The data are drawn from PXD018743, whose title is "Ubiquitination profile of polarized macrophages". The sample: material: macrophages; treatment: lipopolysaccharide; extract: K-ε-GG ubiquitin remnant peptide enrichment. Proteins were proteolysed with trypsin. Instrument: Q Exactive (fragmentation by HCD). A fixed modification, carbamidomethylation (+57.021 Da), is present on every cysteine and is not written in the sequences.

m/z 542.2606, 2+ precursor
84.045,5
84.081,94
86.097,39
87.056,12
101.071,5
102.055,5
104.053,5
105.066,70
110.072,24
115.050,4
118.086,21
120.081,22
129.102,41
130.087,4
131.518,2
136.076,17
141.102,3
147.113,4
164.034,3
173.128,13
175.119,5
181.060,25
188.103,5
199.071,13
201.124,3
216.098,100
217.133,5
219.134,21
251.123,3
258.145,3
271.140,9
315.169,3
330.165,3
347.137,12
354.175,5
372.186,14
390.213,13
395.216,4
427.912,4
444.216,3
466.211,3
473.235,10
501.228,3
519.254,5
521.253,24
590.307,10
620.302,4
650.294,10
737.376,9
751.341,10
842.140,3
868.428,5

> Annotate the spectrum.
y1: 118.086
y2: 219.134
y4: 590.307
y5: 737.376
y6: 868.428
b2: 216.098
b3: 347.137
y2-H2O: 201.124
y3-H2O: 330.165
b2-NH3: 199.071
a2: 188.103
int K[+114.0429]ET: 473.235
int FK[+114.0429]E: 519.254
int MFK[+114.0429]: 521.253
int FK[+114.0429]ET: 620.302
int MFK[+114.0429]E: 650.294
Imm-E-H2O: 84.045
Imm-Q: 101.071
Imm-E: 102.055
Imm-M: 104.053
Imm-F: 120.081

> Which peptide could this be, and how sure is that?
1) SQMFK[+114.0429]ETV, probability 0.99

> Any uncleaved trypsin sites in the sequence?
No missed cleavages.

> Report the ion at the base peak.
Ion: b2. m/z: 216.098. Corresponds to the first 2 residues (SQ), charge 1+.